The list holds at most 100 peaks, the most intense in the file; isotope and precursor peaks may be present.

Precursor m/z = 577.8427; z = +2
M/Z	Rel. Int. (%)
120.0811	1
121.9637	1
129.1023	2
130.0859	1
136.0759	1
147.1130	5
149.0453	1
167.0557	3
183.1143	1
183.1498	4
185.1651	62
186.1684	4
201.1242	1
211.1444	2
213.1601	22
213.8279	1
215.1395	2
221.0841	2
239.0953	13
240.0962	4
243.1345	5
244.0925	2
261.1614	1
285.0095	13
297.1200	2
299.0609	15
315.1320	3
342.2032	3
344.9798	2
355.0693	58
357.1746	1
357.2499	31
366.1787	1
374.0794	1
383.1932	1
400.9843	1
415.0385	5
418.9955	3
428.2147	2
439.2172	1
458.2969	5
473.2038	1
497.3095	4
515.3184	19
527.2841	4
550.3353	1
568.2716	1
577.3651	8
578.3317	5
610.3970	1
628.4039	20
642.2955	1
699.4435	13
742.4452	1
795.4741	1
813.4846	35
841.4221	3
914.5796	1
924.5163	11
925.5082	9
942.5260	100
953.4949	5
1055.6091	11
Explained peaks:
* 147.11 = y1
* 357.25 = y3
* 458.30 = y4
* 515.32 = y5
* 628.40 = y6
* 699.44 = y7
* 813.48 = y8
* 942.53 = y9
* 1055.61 = y10
* 213.16 = b2
* 342.20 = b3
* 527.28 = b5
* 129.10 = y1-H2O
* 130.09 = y1-NH3
* 497.31 = y5-H2O
* 610.40 = y6-H2O
* 795.47 = y8-H2O
* 924.52 = y9-H2O
* 925.51 = y9-NH3
* 439.22 = b4-NH3
* 185.17 = a2
* 183.15 = int PI-CO
* 211.14 = int PI
* 215.14 = int IE-CO
* 243.13 = int IE
* 244.09 = int EN
* 297.12 = int ENA-H2O
* 315.13 = int ENA
* 357.17 = int IEN
* 428.21 = int IENA
* 186.17 = a2 iso1
First choice: VIENALGTPIK
ID confidence: 0.99
Chemical formula: C52H91N13O16 | Calculated monoisotopic mass: 1153.6707 Da | Mass error: +0.1 ppm | Cleavages seen: 9 of 10 | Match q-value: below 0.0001

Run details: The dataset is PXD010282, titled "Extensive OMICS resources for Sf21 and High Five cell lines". Species in the dataset: Spodoptera frugiperda and Trichoplusia ni. The sample: strain: High Five; material: cells; extract: tryptic peptides, high pH reversed-phase prefractionated; method: MaxQuant Andromeda peak list, HCD FTMS. Enzyme: trypsin. Fragment m/z values are singly charged equivalents where a charge could be assigned, and as recorded otherwise.